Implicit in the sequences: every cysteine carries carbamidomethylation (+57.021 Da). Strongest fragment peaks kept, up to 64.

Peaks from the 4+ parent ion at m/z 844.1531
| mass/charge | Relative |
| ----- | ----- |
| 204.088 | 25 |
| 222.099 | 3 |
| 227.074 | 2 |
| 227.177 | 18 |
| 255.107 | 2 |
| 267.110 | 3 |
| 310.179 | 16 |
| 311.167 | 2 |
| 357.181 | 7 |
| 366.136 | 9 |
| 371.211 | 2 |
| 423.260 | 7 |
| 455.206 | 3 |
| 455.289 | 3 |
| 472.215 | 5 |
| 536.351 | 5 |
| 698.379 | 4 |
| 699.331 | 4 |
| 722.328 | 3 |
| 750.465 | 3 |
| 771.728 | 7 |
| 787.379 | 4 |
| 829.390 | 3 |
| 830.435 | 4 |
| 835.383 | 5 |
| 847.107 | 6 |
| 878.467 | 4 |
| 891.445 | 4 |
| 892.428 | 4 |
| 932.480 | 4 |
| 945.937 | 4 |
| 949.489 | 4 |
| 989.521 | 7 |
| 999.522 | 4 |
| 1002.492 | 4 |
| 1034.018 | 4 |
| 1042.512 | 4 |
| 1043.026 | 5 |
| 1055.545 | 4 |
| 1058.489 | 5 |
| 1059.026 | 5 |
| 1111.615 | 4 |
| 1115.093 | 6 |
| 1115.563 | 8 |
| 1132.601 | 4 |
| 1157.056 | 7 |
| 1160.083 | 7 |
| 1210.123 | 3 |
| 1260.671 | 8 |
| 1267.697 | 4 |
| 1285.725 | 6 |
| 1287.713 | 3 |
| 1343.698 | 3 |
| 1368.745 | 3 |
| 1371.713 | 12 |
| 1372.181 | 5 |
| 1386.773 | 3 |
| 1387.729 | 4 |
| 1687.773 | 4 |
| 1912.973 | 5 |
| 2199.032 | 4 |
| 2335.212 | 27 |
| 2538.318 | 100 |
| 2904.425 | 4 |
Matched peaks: 310.18 is y2, 423.26 is y3, 536.35 is y4, 1285.73 is y10, 1386.77 is y11, 227.18 is b2, 455.29 is b4, 698.38 is b6, 949.49 is b8, 1912.97 is b16, 1267.70 is y10-18, 1368.75 is y11-18, 932.48 is y15-17^2, 891.45 is b15-18^2, 204.09 is HexNAc oxonium, 366.14 is HexHexNAc oxonium, 2335.21 is Y0, 2538.32 is Y1, 357.18 is int. LDQ
Match: LLLDQDNHTTYRDTLLLYK plus an N-glycan near 1038 Da; its composition is open
Match confidence: probable, 90%
Measured neutral mass: 3372.583 Da

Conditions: Sample origin: Oncorhynchus mykiss. Sample details: material: posterior intestinal mucosa; treatment: Yersinia ruckeri biotype 1 (CSF007-82) bath exposure; time: 3 days post exposure; extract: FASP tryptic digest. The peptides result from digestion with trypsin. Data were collected on TripleTOF 5600.